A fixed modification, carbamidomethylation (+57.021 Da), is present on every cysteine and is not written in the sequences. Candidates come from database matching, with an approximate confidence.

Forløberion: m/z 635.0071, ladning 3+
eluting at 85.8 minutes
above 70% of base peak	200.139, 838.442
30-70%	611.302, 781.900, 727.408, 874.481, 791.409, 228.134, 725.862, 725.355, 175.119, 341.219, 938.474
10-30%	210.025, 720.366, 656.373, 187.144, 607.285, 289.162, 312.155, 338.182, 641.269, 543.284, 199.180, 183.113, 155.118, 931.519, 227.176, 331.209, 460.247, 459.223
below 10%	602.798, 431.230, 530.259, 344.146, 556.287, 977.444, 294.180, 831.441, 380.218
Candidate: NILILDQVQERYENR (very likely, 90%)
Molecular formula: C82H135N25O27
Calculated mass: 1901.9959 Da
Precursor error: +1.9 ppm
Explained intensity: 50%
Bond coverage: 6 of 14
From protein: Complement factor H (LOC106595673, A0ABM3CBC1)
Location: 648-662
Ions assigned: a2 at 200.14, y13++ at 838.44, y9++ at 611.30, y12++ at 781.90, b2 at 228.13, y11++ isotope at 725.86, y11++ at 725.36, y1 at 175.12, b3 at 341.22, y2 at 289.16, int IL-CO at 199.18, int IL at 227.18, y7-NH3 at 977.44

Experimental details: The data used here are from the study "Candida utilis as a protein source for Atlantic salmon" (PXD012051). Species: Salmo salar. The proteins had been digested by trypsin. The peptides were measured on Q Exactive.